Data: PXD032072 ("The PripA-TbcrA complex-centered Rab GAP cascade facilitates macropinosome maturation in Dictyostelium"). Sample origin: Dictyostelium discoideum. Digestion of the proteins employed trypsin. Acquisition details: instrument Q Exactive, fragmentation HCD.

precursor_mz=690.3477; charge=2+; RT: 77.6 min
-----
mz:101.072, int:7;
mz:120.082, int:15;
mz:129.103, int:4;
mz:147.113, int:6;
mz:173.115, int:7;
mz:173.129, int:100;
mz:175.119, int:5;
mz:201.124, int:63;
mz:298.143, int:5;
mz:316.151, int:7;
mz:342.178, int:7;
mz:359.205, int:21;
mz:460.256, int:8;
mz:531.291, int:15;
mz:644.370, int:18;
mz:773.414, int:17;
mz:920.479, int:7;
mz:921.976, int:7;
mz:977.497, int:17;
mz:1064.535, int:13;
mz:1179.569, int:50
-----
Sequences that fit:
#1 TVDSGFELATPSR (confidence 99%)
Mods: none; Elemental formula: C59H94N16O22; Calculated monoisotopic mass: 1378.6729 Da; Bonds covered: 10 of 12; From protein: PH domain-containing protein DDB_G0275795 (DDB_G0275795, Q1ZXL0)
Peak assignments: 120.08 immonium F, 173.13 a(2), 175.12 y(1), 201.12 b(2), 298.14 b(3)-H2O, 316.15 b(3), 342.18 y(3)-NH3, 359.21 y(3), 460.26 y(4), 531.29 y(5), 644.37 y(6), 773.41 y(7), 920.48 y(8), 977.50 y(9), 1064.54 y(10), 1179.57 y(11)